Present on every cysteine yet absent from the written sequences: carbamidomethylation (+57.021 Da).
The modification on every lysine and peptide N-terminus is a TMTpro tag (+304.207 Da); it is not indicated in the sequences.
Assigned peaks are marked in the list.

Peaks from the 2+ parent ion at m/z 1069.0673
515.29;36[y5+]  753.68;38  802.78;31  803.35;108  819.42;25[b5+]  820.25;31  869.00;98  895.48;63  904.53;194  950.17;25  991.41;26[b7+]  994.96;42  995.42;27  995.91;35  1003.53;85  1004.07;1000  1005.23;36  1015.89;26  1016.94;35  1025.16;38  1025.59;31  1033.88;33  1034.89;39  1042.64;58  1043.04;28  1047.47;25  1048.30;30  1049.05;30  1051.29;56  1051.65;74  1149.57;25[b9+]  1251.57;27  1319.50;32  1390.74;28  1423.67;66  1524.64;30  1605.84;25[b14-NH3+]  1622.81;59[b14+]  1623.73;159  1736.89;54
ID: TNDIAGDGTTTATVLAQAL (0.90)
Molecular formula: C84[13C]7H154N22[15N]2O34 | Precursor error: -1.6 ppm | Share of listed intensity explained: 7% | Bond coverage: 4 of 18 | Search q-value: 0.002 | Observed mass: 2136.120 Da | Termini: one end was not made by the enzyme | Order not shown by the fragments: T1-A5, G6-D7, G8-T9, T10-V14, L15-L19

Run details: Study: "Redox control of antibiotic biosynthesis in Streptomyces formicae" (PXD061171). The sample analysed here came from Streptomyces formicae. Sample conditions: material: whole-cell biomass; medium: SFM agar; time: 5 days growth. Proteins were proteolysed with trypsin. The peptide ions were fragmented by CID; the mass spectrometer was Orbitrap Eclipse. Fragment m/z values are accurate only to about 0.5.